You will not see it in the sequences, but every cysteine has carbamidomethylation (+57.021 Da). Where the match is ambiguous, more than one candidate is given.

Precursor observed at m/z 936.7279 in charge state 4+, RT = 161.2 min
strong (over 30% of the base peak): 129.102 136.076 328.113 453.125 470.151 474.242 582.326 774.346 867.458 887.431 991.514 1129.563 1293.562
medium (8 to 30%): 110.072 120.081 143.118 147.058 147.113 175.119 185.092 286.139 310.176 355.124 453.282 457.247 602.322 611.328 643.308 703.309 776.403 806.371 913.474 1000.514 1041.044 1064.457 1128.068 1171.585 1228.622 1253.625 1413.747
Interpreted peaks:
136.08 → Y immonium
774.35 → y7
474.24 → y4
991.51 → y18++
887.43 → y8
1129.56 → y10
120.08 → F immonium
703.31 → y6
1413.75 → y13
110.07 → H immonium
1041.04 → y19++
175.12 → y1
1000.51 → y9
1228.62 → y11
286.14 → int(GID)
913.47 → y16++
Interpretation: (ac)-AKGIAIGIDLGTTYSCVGVFQHGKVEIIANDQGNR
Confidence: probable
Other possibilities: none found
Error: -7.4 ppm | Protein: Heat shock 70 kDa protein 1-like (HSPA1L, P34931) | Position in protein: 4-38 | Species: Homo sapiens | Neutral mass: 3742.882 Da | Stretches of unproven order: A1-C16, G18-V19, F20-H22, G23-K24, N30-D31, Q32-N34

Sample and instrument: Taxonomy: Homo sapiens. Fragmented by HCD.